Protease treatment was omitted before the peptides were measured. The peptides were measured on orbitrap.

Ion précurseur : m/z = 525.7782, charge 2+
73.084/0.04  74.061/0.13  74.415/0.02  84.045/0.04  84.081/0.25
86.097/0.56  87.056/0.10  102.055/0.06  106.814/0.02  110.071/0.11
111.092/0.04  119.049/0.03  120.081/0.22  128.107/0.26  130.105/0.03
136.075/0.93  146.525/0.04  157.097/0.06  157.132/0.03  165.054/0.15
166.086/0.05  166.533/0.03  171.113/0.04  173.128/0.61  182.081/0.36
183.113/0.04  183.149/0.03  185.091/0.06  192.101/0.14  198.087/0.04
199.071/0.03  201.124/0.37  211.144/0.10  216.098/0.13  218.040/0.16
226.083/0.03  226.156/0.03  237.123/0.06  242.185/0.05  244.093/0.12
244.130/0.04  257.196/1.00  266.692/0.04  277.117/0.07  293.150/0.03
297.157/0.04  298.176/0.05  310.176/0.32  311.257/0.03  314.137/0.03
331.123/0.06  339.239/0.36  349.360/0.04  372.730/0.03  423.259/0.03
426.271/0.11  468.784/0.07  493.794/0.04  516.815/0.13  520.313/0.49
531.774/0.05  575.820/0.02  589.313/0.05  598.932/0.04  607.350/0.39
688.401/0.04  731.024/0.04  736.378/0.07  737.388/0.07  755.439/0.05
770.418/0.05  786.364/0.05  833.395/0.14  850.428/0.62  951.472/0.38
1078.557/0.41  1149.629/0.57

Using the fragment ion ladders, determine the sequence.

Precursor m/z 525.7782, charge 2+, neutral mass 1049.542 Da.

From the C-terminus, the y series, with water plus one proton (19.018) as its origin:
y1 182.081: +163.063 = Y
y2 310.176: +128.095 = K
y3 423.259: +113.083 = L/I
y4 520.313: +97.054 = P
y5 607.350: +87.037 = S
y6 736.378: +129.028 = E
y7 850.428: +114.050 = N
y8 951.472: +101.044 = T
Intact peptide (MH+) less the final y ion: 99.08 = V

With a calculated mass of 1049.539 Da, VTNESPLKY is the matched peptide. These steps cannot tell L from I.

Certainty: almost certain, 99%
Peak annotations: Imm-Y at 136.08 | y7 at 850.43 | a2 at 173.13 | Imm-L/I at 86.10 | y4 at 520.31 | y5 at 607.35 | y8 at 951.47 | b2 at 201.12 | y1 at 182.08 | int(PLK) at 339.24 | y2 at 310.18 | Imm-K-NH3 at 84.08 | y7-NH3 at 833.40 | int(TN) at 216.10 | Imm-T at 74.06 | int(NE) at 244.09 | int(SPLK) at 426.27 | Imm-N at 87.06 | int(PL) at 211.14 | y6 at 736.38 | Imm-E at 102.06 | int(NES) at 331.12 | int(SP) at 185.09 | int(SP-CO) at 157.10 | int(LK) at 242.19 | int(SPL) at 298.18 | b2-H2O at 183.11 | Imm-E-H2O at 84.05 | b3-H2O at 297.16 | int(TN-H2O) at 198.09 | y2-NH3 at 293.15 | int(PL-CO) at 183.15 | y3 at 423.26 | int(NE-H2O) at 226.08 | int(ESP) at 314.14